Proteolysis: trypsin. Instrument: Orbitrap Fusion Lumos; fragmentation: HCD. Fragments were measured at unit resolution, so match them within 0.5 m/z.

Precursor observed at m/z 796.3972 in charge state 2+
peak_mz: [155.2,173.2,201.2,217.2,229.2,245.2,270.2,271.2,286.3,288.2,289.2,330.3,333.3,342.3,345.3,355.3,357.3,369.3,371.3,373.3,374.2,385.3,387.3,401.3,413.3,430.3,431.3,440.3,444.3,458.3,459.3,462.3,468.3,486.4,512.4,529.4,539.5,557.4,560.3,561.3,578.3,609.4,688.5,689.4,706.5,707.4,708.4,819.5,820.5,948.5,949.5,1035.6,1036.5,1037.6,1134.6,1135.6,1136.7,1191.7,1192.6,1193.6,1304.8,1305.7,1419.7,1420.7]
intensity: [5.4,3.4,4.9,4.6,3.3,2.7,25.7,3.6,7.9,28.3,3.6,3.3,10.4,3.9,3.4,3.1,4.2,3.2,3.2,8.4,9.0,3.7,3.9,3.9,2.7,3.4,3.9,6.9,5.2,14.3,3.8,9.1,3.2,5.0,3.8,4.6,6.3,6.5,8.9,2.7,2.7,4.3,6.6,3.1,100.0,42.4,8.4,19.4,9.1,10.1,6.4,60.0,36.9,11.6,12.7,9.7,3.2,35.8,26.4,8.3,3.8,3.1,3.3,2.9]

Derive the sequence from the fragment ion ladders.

Precursor record: m/z 796.3972 | charge 2+ | neutral mass 1590.780 Da.

For the y series, read from the C-terminus and start from water plus a proton (19.018):
y 333.3: +314.3 = perhaps K/Q + W (order unknown)
y 462.3: +129.0 = E
y 609.4: +147.1 = F
y 706.5: +97.1 = P
y 819.5: +113.0 = L/I
y 948.5: +129.0 = E
y 1035.6: +87.1 = S
y 1134.6: +99.0 = V
y 1191.7: +57.1 = G
y 1304.8: +113.1 = L/I
y 1419.7: +114.9 = D
MH+ - last y ion: 172.1 = perhaps A + T, or D + G (order unknown)

b ladder as read from the N-terminus, with a proton (1.007) as the base:
b2 173.2: +172.2 = perhaps A + T, or D + G (order unknown)
b3 288.2: +115.0 = D
b4 401.3: +113.1 = L/I
b5 458.3: +57.0 = G
b6 557.4: +99.1 = V

Sequence with mass gaps: <gap 172.2>DLGVSELPFE<gap 314.3>. L = Leu or Ile.

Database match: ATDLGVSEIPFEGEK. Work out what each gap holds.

AT weighs 172.085, for the gap of 172.2.
GEK weighs 314.159, for the gap of 314.3.
Peptide mass: 1590.778 Da (calculated).

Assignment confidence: 99%
Annotated peaks: b2-H2O at 155.2, b2 at 173.2, b3-H2O at 270.2, b3 at 288.2, y3 at 333.3, a4 at 373.3, b4 at 401.3, a5 at 430.3, b5-H2O at 440.3, y4-H2O at 444.3, b5 at 458.3, b5 13C at 459.3, y4 at 462.3, a6 at 529.4, b6-H2O at 539.5, b6 at 557.4, y5 at 609.4, y6-H2O at 688.5, y6 at 706.5, y6 13C at 707.4, y7 at 819.5, y7 13C at 820.5, y8 at 948.5, y8 13C at 949.5, y9 at 1035.6, y9 13C at 1036.5, y10 at 1134.6, y10 13C at 1135.6, y11 at 1191.7, y11 13C at 1192.6, y12 at 1304.8, y12 13C at 1305.7, y13 at 1419.7, y13 13C at 1420.7